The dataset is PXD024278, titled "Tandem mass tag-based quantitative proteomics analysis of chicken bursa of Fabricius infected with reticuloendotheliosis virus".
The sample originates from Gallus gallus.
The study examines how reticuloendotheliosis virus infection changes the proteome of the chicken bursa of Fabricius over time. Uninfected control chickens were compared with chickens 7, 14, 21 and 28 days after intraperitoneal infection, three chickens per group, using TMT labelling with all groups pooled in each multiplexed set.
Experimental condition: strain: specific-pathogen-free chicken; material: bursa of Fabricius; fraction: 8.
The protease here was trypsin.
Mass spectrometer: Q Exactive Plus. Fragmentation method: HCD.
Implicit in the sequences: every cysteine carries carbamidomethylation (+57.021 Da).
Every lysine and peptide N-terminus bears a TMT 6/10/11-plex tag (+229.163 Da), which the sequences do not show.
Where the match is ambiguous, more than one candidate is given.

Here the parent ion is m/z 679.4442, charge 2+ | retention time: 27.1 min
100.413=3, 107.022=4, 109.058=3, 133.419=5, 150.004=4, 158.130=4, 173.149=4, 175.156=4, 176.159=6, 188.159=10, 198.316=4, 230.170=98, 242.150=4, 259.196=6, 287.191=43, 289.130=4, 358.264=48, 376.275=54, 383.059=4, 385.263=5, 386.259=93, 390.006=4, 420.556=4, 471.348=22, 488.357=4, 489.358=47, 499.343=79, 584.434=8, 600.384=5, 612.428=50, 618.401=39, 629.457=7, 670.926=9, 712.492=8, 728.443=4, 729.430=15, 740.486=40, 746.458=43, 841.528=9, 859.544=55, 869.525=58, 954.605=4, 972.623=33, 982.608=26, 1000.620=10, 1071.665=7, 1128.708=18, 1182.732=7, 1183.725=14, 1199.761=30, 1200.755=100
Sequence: GVILQELK, 99%
PTMs: only the fixed ones; Bonds covered: 7 of 7; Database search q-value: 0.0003; Precursor neutral mass: 1356.874 Da
Fragment annotation: 376.275 (y1); 489.358 (y2); 618.401 (y3); 746.458 (y4); 859.544 (y5); 972.623 (y6); 287.191 (b1); 386.259 (b2); 499.343 (b3); 612.428 (b4); 740.486 (b5); 869.525 (b6); 982.608 (b7); 600.384 (y3-H2O); 728.443 (y4-H2O); 729.430 (y4-NH3); 841.528 (y5-H2O); 259.196 (a1); 358.264 (a2); 471.348 (a3); 584.434 (a4); 712.492 (a5); 670.926 (precursor-NH3^2); 242.150 (int LQ); 230.170 (cleaved tag)